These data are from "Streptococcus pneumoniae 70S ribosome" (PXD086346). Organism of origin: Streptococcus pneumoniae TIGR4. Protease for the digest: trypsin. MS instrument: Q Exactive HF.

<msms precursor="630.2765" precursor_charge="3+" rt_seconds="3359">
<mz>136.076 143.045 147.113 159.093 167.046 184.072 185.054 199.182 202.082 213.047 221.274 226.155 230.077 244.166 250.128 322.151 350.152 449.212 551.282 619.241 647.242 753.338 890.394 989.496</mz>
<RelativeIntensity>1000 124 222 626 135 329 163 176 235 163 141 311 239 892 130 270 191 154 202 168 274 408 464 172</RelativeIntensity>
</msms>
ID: NDTGYWYVHSDGSYPK (0.90)
Formula: C86H113N21O28 | Calculated monoisotopic mass: 1887.8064 Da | Precursor error: +0.7 ppm
Ion assignments: 136.08 (imm. Y), 147.11 (y(1)), 159.09 (imm. W), 202.08 (a(2)), 213.05 (b(2)-NH3), 226.16 (y(2)-H2O), 230.08 (b(2)), 244.17 (y(2)), 350.15 (int YW), 551.28 (y(5)), 753.34 (y(7)), 890.39 (y(8))